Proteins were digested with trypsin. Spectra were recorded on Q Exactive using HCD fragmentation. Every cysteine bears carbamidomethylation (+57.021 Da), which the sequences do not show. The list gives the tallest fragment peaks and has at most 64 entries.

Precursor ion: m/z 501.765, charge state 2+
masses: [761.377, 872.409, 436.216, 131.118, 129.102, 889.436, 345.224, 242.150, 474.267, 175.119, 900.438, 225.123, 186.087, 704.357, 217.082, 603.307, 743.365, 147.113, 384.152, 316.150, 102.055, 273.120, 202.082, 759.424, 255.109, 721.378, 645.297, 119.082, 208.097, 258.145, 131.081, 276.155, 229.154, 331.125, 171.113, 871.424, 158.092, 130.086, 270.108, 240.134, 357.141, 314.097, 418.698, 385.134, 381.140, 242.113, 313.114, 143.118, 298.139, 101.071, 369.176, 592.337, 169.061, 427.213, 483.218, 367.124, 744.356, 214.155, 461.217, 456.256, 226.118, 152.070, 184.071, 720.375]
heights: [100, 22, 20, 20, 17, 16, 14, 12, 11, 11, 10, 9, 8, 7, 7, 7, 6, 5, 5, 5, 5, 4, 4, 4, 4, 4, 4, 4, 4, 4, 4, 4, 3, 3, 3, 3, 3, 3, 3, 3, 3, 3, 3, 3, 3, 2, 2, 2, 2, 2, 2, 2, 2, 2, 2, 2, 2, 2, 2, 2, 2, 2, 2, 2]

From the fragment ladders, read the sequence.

Converting the precursor at m/z 501.765 (2+) to neutral mass gives 1001.515 Da.

y series (read from the C-terminus; start 19.018, water plus a proton):
y1 175.119: +156.101 = R
y3 345.224: +170.105 = a gap (could be A + V, or G + L/I, in either order)
y4 474.267: +129.043 = E
y5 603.307: +129.040 = E
y6 704.357: +101.050 = T
y7 761.377: +57.020 = G
y8 889.436: +128.059 = Q
Step from the last y ion to MH+: 113.09 = L/I

Combined: LQGTEE<gap 170.105>R. These steps give only the mass of each gap. Read L as L or I.

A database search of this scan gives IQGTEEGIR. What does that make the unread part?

GI weighs 170.106, for the gap of 170.105.
The whole peptide comes to 1001.514 Da, against 1001.515 measured.

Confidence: 99%
Fragment annotation:
y7 761.377
y8-17 872.409
y8-18(2+) 436.216
y8 889.436
y3 345.224
b2 242.150
y4 474.267
y1 175.119
b2-17 225.123
internal-QG 186.087
y6 704.357
y5 603.307
y7-18 743.365
imm E 102.055
internal-GI 171.113
y8-18 871.424
y1-17 158.092
internal-GI-28 143.118
imm Q 101.071
y7-17 744.356
a2 214.155
y4-18 456.256